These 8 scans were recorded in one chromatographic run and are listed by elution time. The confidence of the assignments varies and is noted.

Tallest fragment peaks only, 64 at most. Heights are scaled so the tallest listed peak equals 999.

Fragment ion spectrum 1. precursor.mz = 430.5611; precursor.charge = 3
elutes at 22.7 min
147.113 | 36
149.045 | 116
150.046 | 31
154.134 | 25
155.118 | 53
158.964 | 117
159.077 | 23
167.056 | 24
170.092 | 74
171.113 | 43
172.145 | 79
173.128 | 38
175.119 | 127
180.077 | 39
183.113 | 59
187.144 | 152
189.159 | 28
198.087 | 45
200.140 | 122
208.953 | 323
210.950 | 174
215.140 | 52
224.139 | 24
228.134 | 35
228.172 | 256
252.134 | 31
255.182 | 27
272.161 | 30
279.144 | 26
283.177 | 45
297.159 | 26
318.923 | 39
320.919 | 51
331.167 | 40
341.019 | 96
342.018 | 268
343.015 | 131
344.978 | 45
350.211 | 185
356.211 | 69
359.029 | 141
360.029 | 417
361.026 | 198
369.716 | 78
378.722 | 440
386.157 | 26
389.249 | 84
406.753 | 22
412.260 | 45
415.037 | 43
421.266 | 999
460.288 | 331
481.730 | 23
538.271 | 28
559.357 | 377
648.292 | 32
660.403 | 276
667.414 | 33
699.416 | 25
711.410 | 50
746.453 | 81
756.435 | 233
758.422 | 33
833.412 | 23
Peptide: TLIEK[+57.0215]TNEER
Posterior probability: 40%
Measured neutral mass: 1288.661 Da
Ions assigned:
147.113 | 36 (unknown)
149.045 | 116 (unknown)
150.046 | 31 (unknown)
154.134 | 25 (unknown)
155.118 | 53 (unknown)
158.964 | 117 (unknown)
159.077 | 23 (unknown)
167.056 | 24 (unknown)
170.092 | 74 (unknown)
171.113 | 43 (unknown)
172.145 | 79 (unknown)
173.128 | 38 (unknown)
175.119 | 127 (y1)
180.077 | 39 (unknown)
183.113 | 59 (unknown)
187.144 | 152 (a2)
189.159 | 28 (unknown)
198.087 | 45 (unknown)
200.140 | 122 (unknown)
208.953 | 323 (unknown)
210.950 | 174 (unknown)
215.140 | 52 (b2)
224.139 | 24 (unknown)
228.134 | 35 (unknown)
228.172 | 256 (unknown)
252.134 | 31 (unknown)
255.182 | 27 (unknown)
272.161 | 30 (unknown)
279.144 | 26 (unknown)
283.177 | 45 (unknown)
297.159 | 26 (unknown)
318.923 | 39 (unknown)
320.919 | 51 (unknown)
331.167 | 40 (unknown)
341.019 | 96 (unknown)
342.018 | 268 (unknown)
343.015 | 131 (unknown)
344.978 | 45 (unknown)
350.211 | 185 (unknown)
356.211 | 69 (unknown)
359.029 | 141 (unknown)
360.029 | 417 (unknown)
361.026 | 198 (unknown)
369.716 | 78 (unknown)
378.722 | 440 (unknown)
386.157 | 26 (unknown)
389.249 | 84 (unknown)
406.753 | 22 (unknown)
412.260 | 45 (unknown)
415.037 | 43 (unknown)
421.266 | 999 (unknown)
460.288 | 331 (unknown)
481.730 | 23 (y7^2)
538.271 | 28 (y8^2)
559.357 | 377 (unknown)
648.292 | 32 (y5)
660.403 | 276 (unknown)
667.414 | 33 (unknown)
699.416 | 25 (unknown)
711.410 | 50 (unknown)
746.453 | 81 (unknown)
756.435 | 233 (unknown)
758.422 | 33 (unknown)
833.412 | 23 (y6)

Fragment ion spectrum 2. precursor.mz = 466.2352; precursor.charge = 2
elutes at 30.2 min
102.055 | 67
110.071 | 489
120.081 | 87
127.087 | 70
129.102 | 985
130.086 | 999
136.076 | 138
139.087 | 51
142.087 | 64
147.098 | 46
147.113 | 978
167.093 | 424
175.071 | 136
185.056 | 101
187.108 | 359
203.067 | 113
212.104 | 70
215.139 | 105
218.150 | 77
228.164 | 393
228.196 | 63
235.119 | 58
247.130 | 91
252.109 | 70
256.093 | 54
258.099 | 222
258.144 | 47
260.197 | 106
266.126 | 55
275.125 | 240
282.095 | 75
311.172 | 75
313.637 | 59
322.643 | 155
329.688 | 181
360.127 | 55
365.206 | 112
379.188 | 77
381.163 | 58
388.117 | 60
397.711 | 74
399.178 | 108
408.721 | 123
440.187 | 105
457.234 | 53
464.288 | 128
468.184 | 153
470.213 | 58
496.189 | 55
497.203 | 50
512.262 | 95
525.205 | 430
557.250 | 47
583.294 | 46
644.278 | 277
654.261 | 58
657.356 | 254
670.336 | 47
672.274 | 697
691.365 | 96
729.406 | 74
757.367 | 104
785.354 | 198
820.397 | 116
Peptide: DSAH[+57.0215]GFLK
Posterior probability: 90%
Mods: carbamidomethylation on H4; Chemical formula: C41H62N12O13; Backbone bonds with an ion: 7 of 7; Measured neutral mass: 930.456 Da
Ions assigned:
102.055 | 67 (unknown)
110.071 | 489 (Imm-H)
120.081 | 87 (Imm-F)
127.087 | 70 (unknown)
129.102 | 985 (y1-H2O)
130.086 | 999 (y1-NH3)
136.076 | 138 (unknown)
139.087 | 51 (unknown)
142.087 | 64 (unknown)
147.098 | 46 (unknown)
147.113 | 978 (y1)
167.093 | 424 (unknown)
175.071 | 136 (a2)
185.056 | 101 (b2-H2O)
187.108 | 359 (unknown)
203.067 | 113 (b2)
212.104 | 70 (unknown)
215.139 | 105 (unknown)
218.150 | 77 (unknown)
228.164 | 393 (unknown)
228.196 | 63 (unknown)
235.119 | 58 (unknown)
247.130 | 91 (unknown)
252.109 | 70 (internal H[+57.0215]G)
256.093 | 54 (b3-H2O)
258.099 | 222 (unknown)
258.144 | 47 (unknown)
260.197 | 106 (y2)
266.126 | 55 (internal AH[+57.0215])
275.125 | 240 (unknown)
282.095 | 75 (unknown)
311.172 | 75 (unknown)
313.637 | 59 (unknown)
322.643 | 155 (unknown)
329.688 | 181 (y5^2)
360.127 | 55 (unknown)
365.206 | 112 (y6^2)
379.188 | 77 (unknown)
381.163 | 58 (unknown)
388.117 | 60 (unknown)
397.711 | 74 (unknown)
399.178 | 108 (internal H[+57.0215]GF)
408.721 | 123 (y7^2)
440.187 | 105 (a4)
457.234 | 53 (prec-H2O^2)
464.288 | 128 (y4)
468.184 | 153 (b4)
470.213 | 58 (internal AH[+57.0215]GF)
496.189 | 55 (unknown)
497.203 | 50 (unknown)
512.262 | 95 (internal H[+57.0215]GFL)
525.205 | 430 (b5)
557.250 | 47 (unknown)
583.294 | 46 (unknown)
644.278 | 277 (a6)
654.261 | 58 (b6-H2O)
657.356 | 254 (unknown)
670.336 | 47 (unknown)
672.274 | 697 (b6)
691.365 | 96 (unknown)
729.406 | 74 (y6)
757.367 | 104 (a7)
785.354 | 198 (b7)
820.397 | 116 (unknown)

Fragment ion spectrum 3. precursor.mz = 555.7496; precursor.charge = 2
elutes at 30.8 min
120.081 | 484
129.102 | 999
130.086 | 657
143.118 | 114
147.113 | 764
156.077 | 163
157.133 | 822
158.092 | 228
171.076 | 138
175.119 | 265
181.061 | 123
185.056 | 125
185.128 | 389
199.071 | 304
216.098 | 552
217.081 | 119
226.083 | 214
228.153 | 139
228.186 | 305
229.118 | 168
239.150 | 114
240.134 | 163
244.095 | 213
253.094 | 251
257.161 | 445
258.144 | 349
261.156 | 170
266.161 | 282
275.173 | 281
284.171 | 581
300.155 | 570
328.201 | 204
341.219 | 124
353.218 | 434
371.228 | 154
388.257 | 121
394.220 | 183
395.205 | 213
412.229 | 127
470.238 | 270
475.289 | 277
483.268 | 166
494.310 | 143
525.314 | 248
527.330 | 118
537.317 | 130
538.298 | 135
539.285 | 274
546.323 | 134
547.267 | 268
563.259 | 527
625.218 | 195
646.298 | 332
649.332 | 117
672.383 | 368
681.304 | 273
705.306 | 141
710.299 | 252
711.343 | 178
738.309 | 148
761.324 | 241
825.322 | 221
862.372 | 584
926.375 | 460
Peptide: ALTDM[+31.9898]PQM[+15.9949]R
Posterior probability: 65%
Could also be: ALTDM[+31.9898]P[+15.9949]QMR (confidence 10%)
Measured neutral mass: 1109.485 Da
Ions assigned, taking the likeliest candidate:
120.081 | 484 (unknown)
129.102 | 999 (unknown)
130.086 | 657 (unknown)
143.118 | 114 (unknown)
147.113 | 764 (unknown)
156.077 | 163 (unknown)
157.133 | 822 (a2)
158.092 | 228 (y1-NH3)
171.076 | 138 (unknown)
175.119 | 265 (y1)
181.061 | 123 (unknown)
185.056 | 125 (unknown)
185.128 | 389 (b2)
199.071 | 304 (unknown)
216.098 | 552 (unknown)
217.081 | 119 (unknown)
226.083 | 214 (unknown)
228.153 | 139 (unknown)
228.186 | 305 (unknown)
229.118 | 168 (unknown)
239.150 | 114 (unknown)
240.134 | 163 (unknown)
244.095 | 213 (unknown)
253.094 | 251 (unknown)
257.161 | 445 (unknown)
258.144 | 349 (unknown)
261.156 | 170 (unknown)
266.161 | 282 (unknown)
275.173 | 281 (unknown)
284.171 | 581 (unknown)
300.155 | 570 (unknown)
328.201 | 204 (unknown)
341.219 | 124 (unknown)
353.218 | 434 (unknown)
371.228 | 154 (unknown)
388.257 | 121 (unknown)
394.220 | 183 (unknown)
395.205 | 213 (unknown)
412.229 | 127 (unknown)
470.238 | 270 (unknown)
475.289 | 277 (unknown)
483.268 | 166 (y4-CH4SO)
494.310 | 143 (unknown)
525.314 | 248 (unknown)
527.330 | 118 (unknown)
537.317 | 130 (unknown)
538.298 | 135 (unknown)
539.285 | 274 (unknown)
546.323 | 134 (unknown)
547.267 | 268 (y4)
563.259 | 527 (unknown)
625.218 | 195 (unknown)
646.298 | 332 (y5-CH4SO)
649.332 | 117 (unknown)
672.383 | 368 (unknown)
681.304 | 273 (unknown)
705.306 | 141 (unknown)
710.299 | 252 (y5)
711.343 | 178 (unknown)
738.309 | 148 (unknown)
761.324 | 241 (y6-CH4SO)
825.322 | 221 (y6)
862.372 | 584 (y7-CH4SO)
926.375 | 460 (y7)

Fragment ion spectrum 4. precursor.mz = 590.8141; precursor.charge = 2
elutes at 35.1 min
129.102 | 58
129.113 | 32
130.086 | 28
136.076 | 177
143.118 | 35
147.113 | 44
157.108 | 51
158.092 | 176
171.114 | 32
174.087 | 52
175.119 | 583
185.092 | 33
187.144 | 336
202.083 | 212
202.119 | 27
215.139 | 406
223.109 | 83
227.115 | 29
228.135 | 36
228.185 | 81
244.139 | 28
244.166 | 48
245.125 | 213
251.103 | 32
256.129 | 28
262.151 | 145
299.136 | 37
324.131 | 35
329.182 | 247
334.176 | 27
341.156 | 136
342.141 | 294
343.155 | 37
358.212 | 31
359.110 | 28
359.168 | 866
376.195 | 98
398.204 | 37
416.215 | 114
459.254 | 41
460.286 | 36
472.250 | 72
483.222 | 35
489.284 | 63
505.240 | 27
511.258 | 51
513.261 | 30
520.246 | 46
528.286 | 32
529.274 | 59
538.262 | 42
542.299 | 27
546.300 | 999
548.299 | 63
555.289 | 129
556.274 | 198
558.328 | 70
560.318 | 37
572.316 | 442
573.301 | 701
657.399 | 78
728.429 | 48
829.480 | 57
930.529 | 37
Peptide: YSTTAVVTNPK
Posterior probability: 90%
Mods: none; Chemical formula: C52H85N13O18; Backbone bonds with an ion: 9 of 10; Measured neutral mass: 1179.614 Da
Ions assigned:
129.102 | 58 (y1-H2O)
129.113 | 32 (unknown)
130.086 | 28 (y1-NH3)
136.076 | 177 (Imm-Y)
143.118 | 35 (unknown)
147.113 | 44 (y1)
157.108 | 51 (unknown)
158.092 | 176 (unknown)
171.114 | 32 (unknown)
174.087 | 52 (unknown)
175.119 | 583 (unknown)
185.092 | 33 (unknown)
187.144 | 336 (unknown)
202.083 | 212 (unknown)
202.119 | 27 (unknown)
215.139 | 406 (unknown)
223.109 | 83 (a2)
227.115 | 29 (unknown)
228.135 | 36 (unknown)
228.185 | 81 (unknown)
244.139 | 28 (unknown)
244.166 | 48 (y2)
245.125 | 213 (unknown)
251.103 | 32 (b2)
256.129 | 28 (unknown)
262.151 | 145 (unknown)
299.136 | 37 (unknown)
324.131 | 35 (unknown)
329.182 | 247 (unknown)
334.176 | 27 (unknown)
341.156 | 136 (unknown)
342.141 | 294 (unknown)
343.155 | 37 (unknown)
358.212 | 31 (y3)
359.110 | 28 (unknown)
359.168 | 866 (unknown)
376.195 | 98 (unknown)
398.204 | 37 (unknown)
416.215 | 114 (unknown)
459.254 | 41 (y4)
460.286 | 36 (unknown)
472.250 | 72 (unknown)
483.222 | 35 (unknown)
489.284 | 63 (unknown)
505.240 | 27 (unknown)
511.258 | 51 (unknown)
513.261 | 30 (unknown)
520.246 | 46 (unknown)
528.286 | 32 (unknown)
529.274 | 59 (unknown)
538.262 | 42 (unknown)
542.299 | 27 (unknown)
546.300 | 999 (unknown)
548.299 | 63 (unknown)
555.289 | 129 (unknown)
556.274 | 198 (unknown)
558.328 | 70 (y5)
560.318 | 37 (unknown)
572.316 | 442 (unknown)
573.301 | 701 (unknown)
657.399 | 78 (y6)
728.429 | 48 (y7)
829.480 | 57 (y8)
930.529 | 37 (y9)

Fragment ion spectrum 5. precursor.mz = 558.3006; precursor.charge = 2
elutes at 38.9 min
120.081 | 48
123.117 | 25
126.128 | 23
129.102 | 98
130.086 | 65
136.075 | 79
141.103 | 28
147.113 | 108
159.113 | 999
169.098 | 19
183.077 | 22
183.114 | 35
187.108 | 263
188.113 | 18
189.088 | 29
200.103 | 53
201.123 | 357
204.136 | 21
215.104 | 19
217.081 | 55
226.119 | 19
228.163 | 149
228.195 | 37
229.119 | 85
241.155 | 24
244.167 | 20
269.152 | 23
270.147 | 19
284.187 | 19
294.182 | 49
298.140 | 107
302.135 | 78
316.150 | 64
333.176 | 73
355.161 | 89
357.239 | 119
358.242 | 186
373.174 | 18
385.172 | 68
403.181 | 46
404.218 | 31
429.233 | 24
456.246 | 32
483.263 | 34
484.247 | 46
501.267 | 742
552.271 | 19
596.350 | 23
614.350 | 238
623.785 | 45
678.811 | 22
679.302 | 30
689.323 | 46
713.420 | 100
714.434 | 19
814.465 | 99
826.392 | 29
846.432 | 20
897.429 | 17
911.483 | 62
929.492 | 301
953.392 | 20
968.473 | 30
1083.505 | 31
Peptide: SVDTVIPAGEK
Posterior probability: 99%
Mods: none; Chemical formula: C48H82N12O18; Backbone bonds with an ion: 7 of 10; Measured neutral mass: 1114.587 Da
Ions assigned:
120.081 | 48 (unknown)
123.117 | 25 (unknown)
126.128 | 23 (unknown)
129.102 | 98 (y1-H2O)
130.086 | 65 (y1-NH3)
136.075 | 79 (unknown)
141.103 | 28 (unknown)
147.113 | 108 (y1)
159.113 | 999 (a2)
169.098 | 19 (b2-H2O)
183.077 | 22 (unknown)
183.114 | 35 (internal TV-H2O)
187.108 | 263 (b2)
188.113 | 18 (b2 isotope)
189.088 | 29 (internal DT-CO)
200.103 | 53 (unknown)
201.123 | 357 (internal TV)
204.136 | 21 (unknown)
215.104 | 19 (internal VD)
217.081 | 55 (internal DT)
226.119 | 19 (internal PAG)
228.163 | 149 (unknown)
228.195 | 37 (unknown)
229.119 | 85 (unknown)
241.155 | 24 (unknown)
244.167 | 20 (unknown)
269.152 | 23 (unknown)
270.147 | 19 (unknown)
284.187 | 19 (unknown)
294.182 | 49 (unknown)
298.140 | 107 (unknown)
302.135 | 78 (b3)
316.150 | 64 (y3-NH3)
333.176 | 73 (y3)
355.161 | 89 (internal PAGE)
357.239 | 119 (unknown)
358.242 | 186 (unknown)
373.174 | 18 (unknown)
385.172 | 68 (b4-H2O)
403.181 | 46 (b4)
404.218 | 31 (unknown)
429.233 | 24 (internal DTVI)
456.246 | 32 (y9-H2O^2)
483.263 | 34 (unknown)
484.247 | 46 (unknown)
501.267 | 742 (y5)
552.271 | 19 (unknown)
596.350 | 23 (unknown)
614.350 | 238 (y6)
623.785 | 45 (unknown)
678.811 | 22 (unknown)
679.302 | 30 (unknown)
689.323 | 46 (unknown)
713.420 | 100 (y7)
714.434 | 19 (unknown)
814.465 | 99 (y8)
826.392 | 29 (unknown)
846.432 | 20 (unknown)
897.429 | 17 (unknown)
911.483 | 62 (y9-H2O)
929.492 | 301 (y9)
953.392 | 20 (unknown)
968.473 | 30 (unknown)
1083.505 | 31 (unknown)

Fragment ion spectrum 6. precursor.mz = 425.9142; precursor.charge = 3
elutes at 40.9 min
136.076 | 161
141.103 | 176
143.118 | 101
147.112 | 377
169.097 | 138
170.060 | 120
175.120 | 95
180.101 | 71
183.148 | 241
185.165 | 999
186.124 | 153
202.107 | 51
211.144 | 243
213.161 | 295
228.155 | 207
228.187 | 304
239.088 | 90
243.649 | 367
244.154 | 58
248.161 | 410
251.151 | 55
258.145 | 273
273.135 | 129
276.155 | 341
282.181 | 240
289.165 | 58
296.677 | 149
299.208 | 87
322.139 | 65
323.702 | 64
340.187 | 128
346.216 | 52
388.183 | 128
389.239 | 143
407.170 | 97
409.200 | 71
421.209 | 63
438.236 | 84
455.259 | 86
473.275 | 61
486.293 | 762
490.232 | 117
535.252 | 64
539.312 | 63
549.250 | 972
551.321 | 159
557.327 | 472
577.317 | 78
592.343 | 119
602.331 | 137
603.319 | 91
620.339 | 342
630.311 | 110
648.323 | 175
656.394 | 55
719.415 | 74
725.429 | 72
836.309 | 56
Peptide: IK[+57.0215]SSFVAPLEK
Posterior probability: 65%
Could also be: [+57.0215]-IKSSFVAPLEK (confidence 10%)
Measured neutral mass: 1274.721 Da
Ions assigned, taking the likeliest candidate:
136.076 | 161 (unknown)
141.103 | 176 (b2-H2O^2)
143.118 | 101 (unknown)
147.112 | 377 (y1)
169.097 | 138 (unknown)
170.060 | 120 (unknown)
175.120 | 95 (unknown)
180.101 | 71 (unknown)
183.148 | 241 (unknown)
185.165 | 999 (unknown)
186.124 | 153 (unknown)
202.107 | 51 (unknown)
211.144 | 243 (unknown)
213.161 | 295 (unknown)
228.155 | 207 (unknown)
228.187 | 304 (unknown)
239.088 | 90 (unknown)
243.649 | 367 (y4^2)
244.154 | 58 (unknown)
248.161 | 410 (unknown)
251.151 | 55 (unknown)
258.145 | 273 (y2-H2O)
273.135 | 129 (unknown)
276.155 | 341 (y2)
282.181 | 240 (b2-NH3)
289.165 | 58 (unknown)
296.677 | 149 (unknown)
299.208 | 87 (b2)
322.139 | 65 (internal SSF)
323.702 | 64 (unknown)
340.187 | 128 (internal PLE)
346.216 | 52 (unknown)
388.183 | 128 (unknown)
389.239 | 143 (y3)
407.170 | 97 (unknown)
409.200 | 71 (unknown)
421.209 | 63 (internal SSFV)
438.236 | 84 (unknown)
455.259 | 86 (b4-H2O)
473.275 | 61 (b4)
486.293 | 762 (y4)
490.232 | 117 (unknown)
535.252 | 64 (unknown)
539.312 | 63 (y5-H2O)
549.250 | 972 (unknown)
551.321 | 159 (unknown)
557.327 | 472 (y5)
577.317 | 78 (unknown)
592.343 | 119 (a5)
602.331 | 137 (b5-H2O)
603.319 | 91 (b5-NH3)
620.339 | 342 (b5)
630.311 | 110 (unknown)
648.323 | 175 (unknown)
656.394 | 55 (y6)
719.415 | 74 (b6)
725.429 | 72 (unknown)
836.309 | 56 (unknown)

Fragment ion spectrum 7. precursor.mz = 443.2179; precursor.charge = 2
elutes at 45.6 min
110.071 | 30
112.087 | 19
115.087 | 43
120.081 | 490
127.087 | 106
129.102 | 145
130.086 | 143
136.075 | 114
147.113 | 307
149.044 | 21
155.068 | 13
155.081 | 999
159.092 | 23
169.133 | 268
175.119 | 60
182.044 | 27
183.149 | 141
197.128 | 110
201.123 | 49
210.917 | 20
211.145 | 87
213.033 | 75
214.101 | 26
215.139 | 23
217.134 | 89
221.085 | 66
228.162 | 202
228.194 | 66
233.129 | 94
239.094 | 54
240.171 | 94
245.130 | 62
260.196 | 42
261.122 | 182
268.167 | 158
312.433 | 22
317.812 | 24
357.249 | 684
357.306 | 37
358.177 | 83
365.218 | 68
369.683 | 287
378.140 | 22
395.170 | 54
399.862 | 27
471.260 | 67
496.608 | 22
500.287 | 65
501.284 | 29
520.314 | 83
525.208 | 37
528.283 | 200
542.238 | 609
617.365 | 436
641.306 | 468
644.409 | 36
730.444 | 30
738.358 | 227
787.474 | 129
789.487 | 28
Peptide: FPVFM[+31.9898]GR
Posterior probability: 90%
Mods: dioxidation on M5; Chemical formula: C41H60N10O10S; Backbone bonds with an ion: 5 of 6; Measured neutral mass: 884.421 Da
Ions assigned:
110.071 | 30 (unknown)
112.087 | 19 (Imm-R-NH3)
115.087 | 43 (unknown)
120.081 | 490 (Imm-F)
127.087 | 106 (unknown)
129.102 | 145 (unknown)
130.086 | 143 (unknown)
136.075 | 114 (unknown)
147.113 | 307 (unknown)
149.044 | 21 (unknown)
155.068 | 13 (unknown)
155.081 | 999 (unknown)
159.092 | 23 (unknown)
169.133 | 268 (unknown)
175.119 | 60 (y1)
182.044 | 27 (unknown)
183.149 | 141 (unknown)
197.128 | 110 (unknown)
201.123 | 49 (unknown)
210.917 | 20 (unknown)
211.145 | 87 (unknown)
213.033 | 75 (unknown)
214.101 | 26 (unknown)
215.139 | 23 (unknown)
217.134 | 89 (a2)
221.085 | 66 (unknown)
228.162 | 202 (unknown)
228.194 | 66 (unknown)
233.129 | 94 (unknown)
239.094 | 54 (unknown)
240.171 | 94 (unknown)
245.130 | 62 (b2)
260.196 | 42 (unknown)
261.122 | 182 (unknown)
268.167 | 158 (unknown)
312.433 | 22 (unknown)
317.812 | 24 (unknown)
357.249 | 684 (unknown)
357.306 | 37 (unknown)
358.177 | 83 (unknown)
365.218 | 68 (unknown)
369.683 | 287 (y6^2)
378.140 | 22 (y3-NH3)
395.170 | 54 (y3)
399.862 | 27 (unknown)
471.260 | 67 (unknown)
496.608 | 22 (unknown)
500.287 | 65 (unknown)
501.284 | 29 (unknown)
520.314 | 83 (unknown)
525.208 | 37 (y4-NH3)
528.283 | 200 (unknown)
542.238 | 609 (y4)
617.365 | 436 (unknown)
641.306 | 468 (y5)
644.409 | 36 (unknown)
730.444 | 30 (unknown)
738.358 | 227 (y6)
787.474 | 129 (unknown)
789.487 | 28 (unknown)

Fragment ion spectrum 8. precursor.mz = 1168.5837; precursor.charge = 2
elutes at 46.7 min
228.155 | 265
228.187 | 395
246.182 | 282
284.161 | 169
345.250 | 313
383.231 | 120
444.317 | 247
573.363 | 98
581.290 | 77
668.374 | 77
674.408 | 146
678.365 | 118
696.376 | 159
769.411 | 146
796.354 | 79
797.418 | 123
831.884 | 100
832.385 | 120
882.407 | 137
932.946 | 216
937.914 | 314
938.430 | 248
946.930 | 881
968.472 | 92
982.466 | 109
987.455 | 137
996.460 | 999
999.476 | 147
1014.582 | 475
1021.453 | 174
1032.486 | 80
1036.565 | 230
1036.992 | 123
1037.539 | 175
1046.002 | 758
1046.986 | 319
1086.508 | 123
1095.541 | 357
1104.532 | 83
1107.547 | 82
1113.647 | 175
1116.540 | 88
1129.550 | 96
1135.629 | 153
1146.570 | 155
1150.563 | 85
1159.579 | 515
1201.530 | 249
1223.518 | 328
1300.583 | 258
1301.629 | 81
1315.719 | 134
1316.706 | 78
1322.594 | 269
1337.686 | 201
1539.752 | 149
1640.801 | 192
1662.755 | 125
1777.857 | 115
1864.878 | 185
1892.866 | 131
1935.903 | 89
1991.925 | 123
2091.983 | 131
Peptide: VTTVASHTSDSDVPSGVTEVVVK and a sodium ion in place of a proton (+21.982 Da), position not fixed by the fragments
Posterior probability: 90%
Measured neutral mass: 2335.153 Da
Ions assigned:
228.155 | 265 (unknown)
228.187 | 395 (unknown)
246.182 | 282 (y2)
284.161 | 169 (b3-H2O)
345.250 | 313 (y3)
383.231 | 120 (b4-H2O)
444.317 | 247 (y4)
573.363 | 98 (y5)
581.290 | 77 (unknown)
668.374 | 77 (a7)
674.408 | 146 (y6)
678.365 | 118 (b7-H2O)
696.376 | 159 (b7)
769.411 | 146 (unknown)
796.354 | 79 (unknown)
797.418 | 123 (b8)
831.884 | 100 (b17^2)
832.385 | 120 (b17^2 isotope)
882.407 | 137 (b18^2)
932.946 | 216 (y18^2)
937.914 | 314 (b19-H2O^2)
938.430 | 248 (unknown)
946.930 | 881 (b19^2)
968.472 | 92 (y19^2)
982.466 | 109 (unknown)
987.455 | 137 (b20-H2O^2)
996.460 | 999 (b20^2)
999.476 | 147 (b10)
1014.582 | 475 (y10)
1021.453 | 174 (unknown)
1032.486 | 80 (unknown)
1036.565 | 230 (unknown)
1036.992 | 123 (b21-H2O^2)
1037.539 | 175 (unknown)
1046.002 | 758 (b21^2)
1046.986 | 319 (unknown)
1086.508 | 123 (b11)
1095.541 | 357 (b22^2)
1104.532 | 83 (unknown)
1107.547 | 82 (unknown)
1113.647 | 175 (y11)
1116.540 | 88 (unknown)
1129.550 | 96 (unknown)
1135.629 | 153 (unknown)
1146.570 | 155 (unknown)
1150.563 | 85 (unknown)
1159.579 | 515 (prec-H2O^2)
1201.530 | 249 (unknown)
1223.518 | 328 (b12)
1300.583 | 258 (unknown)
1301.629 | 81 (unknown)
1315.719 | 134 (unknown)
1316.706 | 78 (unknown)
1322.594 | 269 (b13)
1337.686 | 201 (y13)
1539.752 | 149 (y15)
1640.801 | 192 (y16)
1662.755 | 125 (b17)
1777.857 | 115 (y17)
1864.878 | 185 (y18)
1892.866 | 131 (b19)
1935.903 | 89 (y19)
1991.925 | 123 (b20)
2091.983 | 131 (unknown)

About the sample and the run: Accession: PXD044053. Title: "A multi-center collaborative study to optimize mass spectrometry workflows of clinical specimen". Taxon: Homo sapiens. Proteins were proteolysed with trypsin. The method of fragmentation was HCD.